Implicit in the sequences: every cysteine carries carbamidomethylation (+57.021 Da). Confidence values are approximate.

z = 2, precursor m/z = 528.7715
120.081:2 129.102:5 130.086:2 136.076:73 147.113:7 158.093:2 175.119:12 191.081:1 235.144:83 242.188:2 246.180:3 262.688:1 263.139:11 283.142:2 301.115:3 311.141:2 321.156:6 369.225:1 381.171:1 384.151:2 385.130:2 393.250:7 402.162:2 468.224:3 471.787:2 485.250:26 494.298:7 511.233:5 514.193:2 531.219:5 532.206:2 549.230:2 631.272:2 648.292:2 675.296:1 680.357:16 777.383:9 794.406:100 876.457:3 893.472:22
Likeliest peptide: YVNGETFVK [firm, 99%]
PTMs: none
Intensity explained: 79%
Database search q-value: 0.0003
Protein match: Uncharacterized protein LOC113494126 isoform X1 (LOC113494126, A0A7E5VIJ3)
Location: 1914-1922
Neutral mass: 1055.528 Da
Stretches of unproven order: G4-E5
Fragment matches:
- immonium F, 120.081
- y1-H2O, 129.102
- y1-NH3, 130.086
- immonium Y, 136.076
- y1, 147.113
- a2, 235.144
- y2, 246.180
- b2, 263.139
- internal NGE, 301.115
- y3, 393.250
- internal NGET, 402.162
- y4, 494.298
- y6, 680.357
- y7-NH3, 777.383
- y7, 794.406
- y8, 893.472

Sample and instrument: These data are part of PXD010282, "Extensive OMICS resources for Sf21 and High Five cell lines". The study covers Spodoptera frugiperda and Trichoplusia ni. Conditions of this sample: strain: High Five; material: cells; extract: tryptic peptides, high pH reversed-phase prefractionated; method: MaxQuant Andromeda peak list, HCD FTMS. Proteolysis: trypsin. Charge deconvolution was applied to those fragments whose charge was readable.